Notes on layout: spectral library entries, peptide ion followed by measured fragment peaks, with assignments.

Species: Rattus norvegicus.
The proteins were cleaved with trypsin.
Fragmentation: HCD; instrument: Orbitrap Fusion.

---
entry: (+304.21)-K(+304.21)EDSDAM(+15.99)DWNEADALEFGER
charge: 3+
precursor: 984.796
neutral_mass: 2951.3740
MZ: [173.4999, 175.1189, 230.1702, 233.1801, 305.2142, 348.2563, 361.1825, 418.2982, 447.2553, 447.2888, 451.3194, 491.2962, 508.2512, 578.3289, 592.3254, 627.8442, 637.2944, 726.8762, 750.3793, 758.8747, 759.3765, 821.4142, 827.4686, 926.0336, 936.4420, 942.5602, 953.0146, 963.4641, 968.5372, 1007.4772, 1029.5212, 1136.5195, 1250.5616, 1359.1196, 1367.6332, 1436.6417, 1705.7451, 1807.8604, 1812.8662, 1813.8805]
int: [592, 676, 654, 293, 463, 151, 212, 272, 143, 214, 533, 530, 511, 174, 781, 244, 175, 971, 155, 328, 360, 999, 156, 348, 307, 517, 560, 459, 286, 333, 174, 313, 228, 145, 294, 476, 166, 211, 169, 255]
label: [null, "y1", null, null, "whole tag", null, "y3", null, null, null, null, "b3 2+", "y4", null, "b5 2+", "b6 2+", "y5", null, "y6", "b8 2+", "b8 2+ iso1", "y7", null, null, "y8", null, null, "p-CH4SO 3+", null, "y9", null, "y10", "y11", null, null, "y12", "y15-CH4SO", null, null, null]
Match confidence: 0.99

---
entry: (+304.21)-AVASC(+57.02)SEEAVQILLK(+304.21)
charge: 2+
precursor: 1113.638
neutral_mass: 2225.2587
MZ: [173.4999, 175.1191, 201.1235, 211.1438, 227.1028, 230.1702, 233.1803, 251.7140, 288.2030, 305.2144, 323.2248, 348.2566, 376.2516, 388.2877, 420.2415, 437.1993, 442.2728, 451.3199, 461.3033, 475.3199, 489.3354, 490.7589, 541.2581, 546.3570, 547.8018, 564.4041, 677.4875, 790.4424, 818.4590, 889.4929, 946.4885, 1005.4974, 1009.4941, 1209.5745, 1308.6501, 1309.6428, 1436.7007, 1899.1750, 1946.2395, 1956.4678]
int: [999, 167, 62, 61, 102, 318, 173, 65, 364, 340, 101, 128, 403, 103, 148, 60, 98, 606, 59, 238, 140, 128, 64, 159, 68, 178, 148, 61, 59, 61, 325, 64, 96, 106, 67, 120, 98, 63, 61, 71]
label: [null, null, null, null, null, null, null, null, null, "whole tag", null, "a1", "b1", null, null, null, null, "y1", null, "b2", null, null, null, "b3", null, "y2", "y3", null, null, null, null, null, "b7", "b9", "b10", null, "b11", null, null, null]
Match confidence: 0.99

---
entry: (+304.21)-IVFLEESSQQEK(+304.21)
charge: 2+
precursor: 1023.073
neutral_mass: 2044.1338
MZ: [173.5011, 230.1700, 232.1765, 233.1801, 305.2141, 388.2878, 390.3033, 418.2981, 451.3195, 489.3715, 517.3663, 580.3619, 636.4401, 664.4343, 691.3942, 693.3544, 708.4202, 748.4153, 777.5183, 836.4782, 906.5607, 907.5635, 923.5098, 1010.5420, 1011.5452, 1015.0616, 1035.6039, 1122.6367, 1123.6366, 1139.5854, 1140.5879, 1268.6246, 1269.6301, 1320.7145, 1382.7111, 1529.7837, 1628.8550, 1885.0071, 1889.0145, 1891.0205]
int: [192, 236, 38, 119, 452, 62, 488, 999, 353, 48, 571, 195, 60, 292, 41, 44, 149, 37, 183, 43, 146, 159, 76, 81, 86, 50, 100, 41, 45, 53, 65, 45, 81, 38, 66, 93, 68, 67, 65, 98]
label: [null, null, null, null, "whole tag", null, "a1", "b1", "y1", "a2", "b2", "y2", "a3", "b3", "y3-NH3", null, "y3", null, "b4", "y4", "b5", "b5 iso1", "y5", "y6", "y6 iso1", null, "b6", "b7", "b7 iso1", "y7", "y7 iso1", "y8", null, null, null, null, null, null, null, null]
Match confidence: 0.99

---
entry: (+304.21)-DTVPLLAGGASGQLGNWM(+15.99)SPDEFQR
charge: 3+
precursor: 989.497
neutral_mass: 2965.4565
MZ: [159.0916, 173.4997, 175.1188, 183.1491, 186.0872, 211.1439, 230.1702, 273.1191, 324.2279, 359.2083, 415.7504, 420.2408, 450.2456, 451.3195, 472.2922, 507.8109, 521.2884, 536.3214, 564.8321, 576.3304, 579.2877, 592.3618, 602.3463, 620.3567, 717.4092, 791.3671, 802.4981, 830.4930, 860.3884, 878.3995, 943.5767, 961.4357, 1014.6143, 1071.6357, 1128.6570, 1147.5150, 1261.5560, 1318.5789, 1431.6626, 1432.6660]
int: [39, 83, 83, 98, 61, 99, 41, 82, 65, 205, 100, 140, 77, 38, 243, 83, 250, 56, 90, 50, 214, 139, 104, 999, 48, 113, 56, 476, 250, 51, 153, 148, 97, 37, 36, 82, 44, 156, 55, 60]
label: ["Imm-W", null, "y1", "internal PL-CO", "internal GQ", "internal PL", null, "internal SGQ", "internal PLL", null, null, "b1", "y3", null, null, null, "b2", null, null, null, "y4", "a3", "b3-H2O", "b3", "b4", "y6", "a5", "b5", "y7-H2O", "y7", "b6", "y8-CH4SO", "b7", "b8", "b9", "y9-CH4SO", "y10-CH4SO", "y11-CH4SO", "y12-CH4SO", "y12-CH4SO iso1"]
Match confidence: 0.98

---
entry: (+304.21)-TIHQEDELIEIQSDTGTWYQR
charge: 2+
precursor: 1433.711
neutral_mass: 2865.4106
MZ: [173.4981, 173.5027, 175.1189, 230.1702, 305.2144, 362.2359, 368.3069, 378.2666, 406.2619, 466.2416, 491.3506, 501.3354, 504.1804, 519.3457, 656.4036, 673.4297, 784.4633, 894.4030, 911.4346, 913.5068, 931.6127, 961.9257, 1028.5311, 1036.0295, 1154.8735, 1157.5765, 1241.5560, 1242.5586, 1242.6714, 1270.6584, 1350.2791, 1354.6351, 1382.7161, 1393.6824, 1425.2089, 1455.6791, 1484.6810, 1522.4000, 1796.6855, 1858.6118]
int: [999, 295, 276, 149, 229, 135, 127, 177, 823, 120, 220, 243, 121, 704, 341, 145, 227, 123, 664, 125, 128, 130, 202, 123, 123, 294, 129, 212, 128, 184, 144, 209, 144, 156, 171, 131, 174, 140, 136, 142]
label: [null, null, "y1", null, "whole tag", null, null, "a1", "b1", "y3", "a2", "b2-H2O", null, "b2", "b3", null, "b4", "y7-NH3", "y7", "b5", null, null, "b6", null, null, "b7", "y10", null, "a8", "b8", null, "y11", null, null, "p-NH3 2+", null, null, null, null, null]
Match confidence: 0.99